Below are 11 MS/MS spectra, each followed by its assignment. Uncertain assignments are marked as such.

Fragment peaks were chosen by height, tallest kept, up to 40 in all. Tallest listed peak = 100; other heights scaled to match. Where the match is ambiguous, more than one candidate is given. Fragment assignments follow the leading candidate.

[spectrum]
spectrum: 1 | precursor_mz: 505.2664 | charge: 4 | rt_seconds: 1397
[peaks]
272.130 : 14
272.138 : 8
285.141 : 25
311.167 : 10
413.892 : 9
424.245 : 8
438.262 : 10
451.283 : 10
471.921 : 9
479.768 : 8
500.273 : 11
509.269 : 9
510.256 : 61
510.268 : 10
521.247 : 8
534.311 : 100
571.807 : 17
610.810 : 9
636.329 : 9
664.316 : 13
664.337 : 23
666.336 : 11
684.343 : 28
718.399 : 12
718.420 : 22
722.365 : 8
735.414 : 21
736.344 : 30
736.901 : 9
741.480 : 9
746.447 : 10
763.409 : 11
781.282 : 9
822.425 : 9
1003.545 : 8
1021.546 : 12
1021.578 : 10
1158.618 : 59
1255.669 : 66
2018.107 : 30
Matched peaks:
ion	m/z
b2	285.141
b5	510.256
y4	534.311
a7	636.329
b7	664.316
internal PHSNTK[Carbamidomethyl]	722.365
b8	763.409
y8-18	1003.545
y8	1021.546
y9	1158.618
y10	1255.669
Hits:
1. HFGPAPGVPHSNTK[Carbamidomethyl]PYVR, 35%
2. none of these, 65%

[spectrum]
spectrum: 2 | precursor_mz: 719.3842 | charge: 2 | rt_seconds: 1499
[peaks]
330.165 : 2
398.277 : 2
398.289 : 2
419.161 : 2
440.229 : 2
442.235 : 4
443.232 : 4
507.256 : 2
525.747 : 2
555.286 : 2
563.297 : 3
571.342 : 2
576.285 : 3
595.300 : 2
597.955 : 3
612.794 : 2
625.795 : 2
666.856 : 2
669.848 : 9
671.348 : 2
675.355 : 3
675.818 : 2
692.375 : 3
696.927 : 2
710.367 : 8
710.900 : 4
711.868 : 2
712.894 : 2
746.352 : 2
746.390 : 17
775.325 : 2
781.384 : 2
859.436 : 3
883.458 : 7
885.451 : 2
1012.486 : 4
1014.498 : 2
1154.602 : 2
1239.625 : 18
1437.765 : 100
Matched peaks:
ion	m/z
y8(2+)	442.235
y4-18	443.232
y10(2+)	563.297
y5	576.285
b11-17(2+)	595.300
y12(2+)	669.848
y6-18	671.348
b6-17	675.355
b6	692.375
precursor-18(2+)	710.367
y7	746.390
y8	883.458
y9	1012.486
y11	1239.625
precursor	1437.765
Hits:
1. VVNLEHGIDQTGR, 80%
2. none of these, 20%

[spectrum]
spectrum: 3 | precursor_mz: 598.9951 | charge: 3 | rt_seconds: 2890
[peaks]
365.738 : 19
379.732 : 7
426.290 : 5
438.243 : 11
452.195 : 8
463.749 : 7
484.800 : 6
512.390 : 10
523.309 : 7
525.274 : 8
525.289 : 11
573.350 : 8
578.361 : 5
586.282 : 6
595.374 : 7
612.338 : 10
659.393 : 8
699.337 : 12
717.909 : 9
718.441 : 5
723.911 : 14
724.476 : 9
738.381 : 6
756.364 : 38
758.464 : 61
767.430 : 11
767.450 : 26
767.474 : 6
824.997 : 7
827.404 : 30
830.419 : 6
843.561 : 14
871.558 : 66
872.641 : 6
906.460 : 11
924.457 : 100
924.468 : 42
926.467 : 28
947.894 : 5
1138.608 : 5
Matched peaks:
ion	m/z
b6(2+)	379.732
y4	438.243
b8(2+)	484.800
y5	525.274
b5	659.393
y7	699.337
y14(2+)	717.909
y8	756.364
b6	758.464
y15(2+)	767.430
y9	827.404
b7	871.558
y10	924.457
Hits:
1. FNVLK[Carbamidomethyl]VIPAGSSSSFGK, 70%
2. none of these, 30%

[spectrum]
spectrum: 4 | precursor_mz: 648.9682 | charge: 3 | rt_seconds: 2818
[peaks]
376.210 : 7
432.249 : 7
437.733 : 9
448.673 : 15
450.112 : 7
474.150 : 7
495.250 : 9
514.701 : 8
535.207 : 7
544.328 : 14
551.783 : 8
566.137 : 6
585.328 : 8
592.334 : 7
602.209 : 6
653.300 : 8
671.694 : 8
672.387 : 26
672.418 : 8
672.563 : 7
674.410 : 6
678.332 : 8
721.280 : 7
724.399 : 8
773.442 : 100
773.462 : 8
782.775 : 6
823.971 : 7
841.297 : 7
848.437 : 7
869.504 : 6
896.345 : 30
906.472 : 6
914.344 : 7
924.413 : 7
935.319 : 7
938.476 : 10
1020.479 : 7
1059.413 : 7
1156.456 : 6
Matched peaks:
ion	m/z
y4	544.328
y5	672.387
b7	896.345
Hits:
1. AFLDC[Carbamidomethyl]C[Carbamidomethyl]EYITQLRQQ, 55%
2. none of these, 45%

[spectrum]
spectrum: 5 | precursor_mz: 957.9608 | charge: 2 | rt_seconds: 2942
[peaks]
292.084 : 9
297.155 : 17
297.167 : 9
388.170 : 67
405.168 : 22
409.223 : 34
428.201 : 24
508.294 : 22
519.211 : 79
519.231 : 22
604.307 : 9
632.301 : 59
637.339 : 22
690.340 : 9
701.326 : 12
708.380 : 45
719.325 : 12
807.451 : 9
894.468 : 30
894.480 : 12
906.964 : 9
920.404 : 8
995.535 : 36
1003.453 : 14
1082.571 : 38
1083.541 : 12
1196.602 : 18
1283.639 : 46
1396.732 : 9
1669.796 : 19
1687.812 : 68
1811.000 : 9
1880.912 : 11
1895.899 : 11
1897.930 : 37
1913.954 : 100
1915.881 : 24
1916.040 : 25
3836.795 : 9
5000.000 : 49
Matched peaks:
ion	m/z
internal C[Carbamidomethyl]M	292.084
b3	388.170
internal C[Carbamidomethyl]MI	405.168
y3	409.223
y4	508.294
b4	519.211
b5	632.301
y5	637.339
y13-17(2+)	690.340
b6-18	701.326
y6	708.380
b6	719.325
y7	807.451
y8	894.468
b8	920.404
y9	995.535
b9-18	1003.453
y10	1082.571
y11	1196.602
y12	1283.639
y13	1396.732
y15-18	1669.796
y15	1687.812
Hits:
1. [Carbamidomethyl]-AVC[Carbamidomethyl]MISNSTSVAEVFSR, 75%
2. none of these, 25%

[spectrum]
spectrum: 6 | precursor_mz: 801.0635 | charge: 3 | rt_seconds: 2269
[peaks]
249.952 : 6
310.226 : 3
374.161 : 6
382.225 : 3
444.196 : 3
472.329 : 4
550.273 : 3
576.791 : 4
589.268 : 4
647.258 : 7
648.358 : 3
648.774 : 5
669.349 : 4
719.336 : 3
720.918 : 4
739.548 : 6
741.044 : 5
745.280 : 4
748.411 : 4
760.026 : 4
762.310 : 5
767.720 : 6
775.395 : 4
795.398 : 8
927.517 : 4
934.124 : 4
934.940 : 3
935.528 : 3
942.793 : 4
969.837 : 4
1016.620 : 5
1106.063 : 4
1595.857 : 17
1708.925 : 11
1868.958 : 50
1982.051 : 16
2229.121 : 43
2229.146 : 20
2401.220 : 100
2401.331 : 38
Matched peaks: no ion series assigned
Hits: unassigned

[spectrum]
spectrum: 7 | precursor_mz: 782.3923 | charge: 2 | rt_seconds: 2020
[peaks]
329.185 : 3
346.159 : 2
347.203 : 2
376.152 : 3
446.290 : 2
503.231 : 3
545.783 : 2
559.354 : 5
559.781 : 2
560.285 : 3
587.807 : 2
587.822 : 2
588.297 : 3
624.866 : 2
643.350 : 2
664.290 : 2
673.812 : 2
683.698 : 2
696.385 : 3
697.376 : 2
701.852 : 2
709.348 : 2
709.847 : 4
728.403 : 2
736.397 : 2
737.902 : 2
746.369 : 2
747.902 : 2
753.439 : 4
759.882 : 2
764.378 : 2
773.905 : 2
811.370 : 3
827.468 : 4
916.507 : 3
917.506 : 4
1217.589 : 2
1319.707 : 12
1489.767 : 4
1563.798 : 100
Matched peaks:
ion	m/z
y3-18	329.185
y3	347.203
b8(2+)	503.231
y5	559.354
b9(2+)	559.781
b11(2+)	673.812
b12(2+)	709.348
y7-17	736.397
y7	753.439
b6	811.370
y8	916.507
y8 isotope	917.506
b10	1217.589
precursor	1563.798
Hits:
1. DAFEK[Carbamidomethyl]YGHLVEAK, 15%
2. [Carbamidomethyl]-DAFEKYGHLVEAK, 10%
3. D[Carbamidomethyl]AFEKYGHLVEAK, 10%
4. none of these, 65%
The doubt is over which residue is modified.

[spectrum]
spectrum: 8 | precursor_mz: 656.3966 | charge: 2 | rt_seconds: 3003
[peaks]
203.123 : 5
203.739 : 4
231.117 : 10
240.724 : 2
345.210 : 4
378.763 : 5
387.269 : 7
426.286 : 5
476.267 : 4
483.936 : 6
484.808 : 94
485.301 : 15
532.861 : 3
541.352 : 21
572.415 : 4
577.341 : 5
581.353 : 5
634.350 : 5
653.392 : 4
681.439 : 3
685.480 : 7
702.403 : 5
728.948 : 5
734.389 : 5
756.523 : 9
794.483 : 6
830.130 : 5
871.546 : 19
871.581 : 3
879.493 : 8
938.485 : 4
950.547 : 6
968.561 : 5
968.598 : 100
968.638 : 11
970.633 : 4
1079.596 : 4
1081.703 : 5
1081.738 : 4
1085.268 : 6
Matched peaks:
ion	m/z
a2	203.123
b2	231.117
y6(2+)	378.763
y8(2+)	484.808
y9(2+)	541.352
y5	685.480
y6	756.523
y7	871.546
y8	968.598
Hits:
1. MVIPDALK[Carbamidomethyl]VLR, 70%
2. none of these, 30%

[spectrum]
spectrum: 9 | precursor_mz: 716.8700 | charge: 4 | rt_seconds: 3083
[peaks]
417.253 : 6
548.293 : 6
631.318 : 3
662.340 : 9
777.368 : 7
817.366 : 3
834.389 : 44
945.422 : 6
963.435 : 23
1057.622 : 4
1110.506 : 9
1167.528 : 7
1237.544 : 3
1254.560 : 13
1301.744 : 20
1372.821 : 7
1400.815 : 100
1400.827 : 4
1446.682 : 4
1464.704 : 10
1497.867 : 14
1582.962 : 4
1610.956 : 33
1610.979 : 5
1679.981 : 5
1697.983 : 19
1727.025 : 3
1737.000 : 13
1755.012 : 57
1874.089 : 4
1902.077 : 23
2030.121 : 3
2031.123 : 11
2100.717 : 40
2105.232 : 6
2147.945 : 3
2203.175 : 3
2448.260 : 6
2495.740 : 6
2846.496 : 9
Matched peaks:
ion	m/z
y3	417.253
y4	548.293
internal PISGFE	631.318
y5	662.340
y6	777.368
y7-17	817.366
y7	834.389
y8-18	945.422
y8	963.435
b9	1057.622
y9	1110.506
y10	1167.528
y11-17	1237.544
y11	1254.560
b11	1301.744
a12	1372.821
b12	1400.815
y13-18	1446.682
y13	1464.704
b13	1497.867
a14	1582.962
b14	1610.956
b15-18	1679.981
b15	1697.983
a16	1727.025
b16-18	1737.000
b16	1755.012
a17	1874.089
b17	1902.077
b18	2031.123
b20	2203.175
b22	2448.260
Hits:
1. KVGYNPDK[Trimethyl]IPFVPISGFEGDNMIER, 40%
2. K[Trimethyl]VGYNPDKIPFVPISGFEGDNMIER, 40%
3. none of these, 20%
The doubt is over which residue is modified.

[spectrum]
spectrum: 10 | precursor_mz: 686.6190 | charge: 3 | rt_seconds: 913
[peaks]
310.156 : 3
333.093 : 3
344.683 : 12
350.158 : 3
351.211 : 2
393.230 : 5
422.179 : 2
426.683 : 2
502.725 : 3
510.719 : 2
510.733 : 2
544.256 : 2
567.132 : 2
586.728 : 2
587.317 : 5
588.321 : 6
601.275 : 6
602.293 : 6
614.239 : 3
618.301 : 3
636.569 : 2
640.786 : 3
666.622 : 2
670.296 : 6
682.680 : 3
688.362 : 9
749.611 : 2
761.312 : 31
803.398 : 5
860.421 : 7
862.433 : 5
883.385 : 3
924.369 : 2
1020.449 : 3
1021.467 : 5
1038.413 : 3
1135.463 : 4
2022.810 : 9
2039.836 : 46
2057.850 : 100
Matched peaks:
ion	m/z
internal C[Carbamidomethyl]GD	333.093
y6(2+)	344.683
y3	393.230
y9(2+)	510.719
b5	544.256
y5	587.317
b6	601.275
y6	688.362
b7	761.312
y7	803.398
y8	860.421
b8	924.369
y9	1020.449
b9	1038.413
precursor	2057.850
Hits:
1. [Carbamidomethyl]-SRGGEGC[Carbamidomethyl]YNC[Carbamidomethyl]GDTGHFAR, 30%
2. none of these, 70%

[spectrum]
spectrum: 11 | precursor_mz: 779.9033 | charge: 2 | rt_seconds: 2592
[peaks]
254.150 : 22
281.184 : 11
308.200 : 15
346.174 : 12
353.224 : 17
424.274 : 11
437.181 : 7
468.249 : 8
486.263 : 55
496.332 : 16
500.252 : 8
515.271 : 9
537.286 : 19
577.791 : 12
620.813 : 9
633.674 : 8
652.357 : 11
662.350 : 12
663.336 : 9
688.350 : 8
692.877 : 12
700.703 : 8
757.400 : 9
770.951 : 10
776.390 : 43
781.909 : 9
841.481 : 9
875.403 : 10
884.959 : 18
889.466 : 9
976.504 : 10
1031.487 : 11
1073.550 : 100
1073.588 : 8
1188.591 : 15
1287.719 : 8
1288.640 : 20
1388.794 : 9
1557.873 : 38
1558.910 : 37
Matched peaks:
ion	m/z
b2-18	254.150
b3-18	353.224
b4-18	468.249
b4	486.263
y7	889.466
y8	976.504
y9	1073.550
Hits:
1. [Carbamidomethyl]-ITVDPSLNFENPR, 35%
2. none of these, 65%

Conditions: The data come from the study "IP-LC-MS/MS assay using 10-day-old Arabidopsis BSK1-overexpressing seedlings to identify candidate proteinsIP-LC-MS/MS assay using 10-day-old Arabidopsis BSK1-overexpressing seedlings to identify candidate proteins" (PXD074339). Derived from Arabidopsis thaliana. Cleavage enzyme: trypsin. Instrument used: timsTOF Pro. Fragmentation used: CID.